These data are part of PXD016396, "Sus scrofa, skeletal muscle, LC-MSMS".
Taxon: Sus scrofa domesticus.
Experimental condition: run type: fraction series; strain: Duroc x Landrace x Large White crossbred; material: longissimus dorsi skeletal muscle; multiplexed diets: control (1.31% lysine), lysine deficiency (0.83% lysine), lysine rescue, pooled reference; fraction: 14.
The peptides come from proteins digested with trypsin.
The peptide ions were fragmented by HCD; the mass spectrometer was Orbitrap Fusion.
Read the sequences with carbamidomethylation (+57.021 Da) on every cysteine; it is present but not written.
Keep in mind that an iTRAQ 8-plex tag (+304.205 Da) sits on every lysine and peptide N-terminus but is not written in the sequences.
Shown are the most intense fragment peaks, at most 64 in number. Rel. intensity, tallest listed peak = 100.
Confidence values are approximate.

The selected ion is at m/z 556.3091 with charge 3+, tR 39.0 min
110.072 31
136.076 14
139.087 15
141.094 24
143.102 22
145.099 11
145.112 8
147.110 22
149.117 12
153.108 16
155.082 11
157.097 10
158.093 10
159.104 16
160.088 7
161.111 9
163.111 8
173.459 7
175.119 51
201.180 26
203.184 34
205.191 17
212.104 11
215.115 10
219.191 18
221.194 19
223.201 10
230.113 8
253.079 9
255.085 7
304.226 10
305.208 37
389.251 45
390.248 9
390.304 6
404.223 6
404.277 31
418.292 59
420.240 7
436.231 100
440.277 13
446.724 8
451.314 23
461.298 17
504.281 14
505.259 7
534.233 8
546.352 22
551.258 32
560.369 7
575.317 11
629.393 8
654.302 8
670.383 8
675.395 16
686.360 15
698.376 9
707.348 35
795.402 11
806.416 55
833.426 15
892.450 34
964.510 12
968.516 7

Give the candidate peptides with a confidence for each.
- IQTQPGYAN[Deamidated]TLR	99%

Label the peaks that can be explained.
175.119: y1+
389.251: y3+
504.281: y4+
575.317: y5+
795.402: y7+
892.450: y8+
446.724: y8++
418.292: b1+
546.352: b2+
158.093: y1-NH3+
629.393: b3-H2O+
390.304: a1+
136.076: Y immonium

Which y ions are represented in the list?
y1, y3, y4, y5, y7 and y8.

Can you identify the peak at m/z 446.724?
m/z: 446.724 | Ion: y8++ | Description: the last 8 residues (PGYANTLR), charge 2+